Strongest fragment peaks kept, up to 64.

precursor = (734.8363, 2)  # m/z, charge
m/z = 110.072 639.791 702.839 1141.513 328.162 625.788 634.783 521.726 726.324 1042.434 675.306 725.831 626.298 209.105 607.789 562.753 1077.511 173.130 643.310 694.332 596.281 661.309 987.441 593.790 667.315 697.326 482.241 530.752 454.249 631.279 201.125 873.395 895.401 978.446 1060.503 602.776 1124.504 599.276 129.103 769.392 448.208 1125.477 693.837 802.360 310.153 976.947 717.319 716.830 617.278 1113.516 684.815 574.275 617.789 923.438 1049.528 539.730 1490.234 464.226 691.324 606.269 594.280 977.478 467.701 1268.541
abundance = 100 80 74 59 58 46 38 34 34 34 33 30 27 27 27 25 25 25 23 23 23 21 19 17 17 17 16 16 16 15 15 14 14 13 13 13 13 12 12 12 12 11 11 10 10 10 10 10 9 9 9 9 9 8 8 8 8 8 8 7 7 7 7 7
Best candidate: SLGSHNANNM[Oxidation]VHAT
Estimated confidence: confident, 99%
Runners-up: none
Modified residues: oxidation on M10; Calculated mass: 1467.6525 Da; Intensity explained: 71%; Protein match: Small ribosomal subunit protein uS5 (rpsE, A0A1M6G9G6); Protein positions: 127-140
Peak labels: 110.072 is Imm-H, 173.130 is a2, 201.125 is b2, 209.105 is int HA, 310.153 is y3-18, 328.162 is y3, 448.208 is b9(2+), 464.226 is b5-18, 482.241 is b5, 521.726 is b10(2+), 530.752 is y10-64(2+), 562.753 is y10(2+), 574.275 is y5, 596.281 is b6, 606.269 is y11(2+), 631.279 is b12-17(2+), 634.783 is y12(2+), 639.791 is b12(2+), 667.315 is b7, 675.306 is b13(2+), 691.324 is y13(2+), 702.839 is precursor-64(2+), 725.831 is precursor-18(2+), 726.324 is precursor-17(2+), 802.360 is y7, 873.395 is y8, 895.401 is b9, 923.438 is y9-64, 978.446 is b10-64, 987.441 is y9, 1042.434 is b10, 1060.503 is y10-64, 1077.511 is b11-64, 1113.516 is a11, 1124.504 is y10, 1141.513 is b11, 1268.541 is y12

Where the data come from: This sample is of Desulfofundulus sp. TPOSR origin. Sample conditions: strain: TPOSR (DSM 110707); genome: GCF_011393055.1; material: cells; treatment: methanol (20 mM) as electron donor; time: mid-exponential phase. Proteins were subjected to digestion with trypsin. Instrument used: Orbitrap Exploris 480. Fragmentation used: HCD.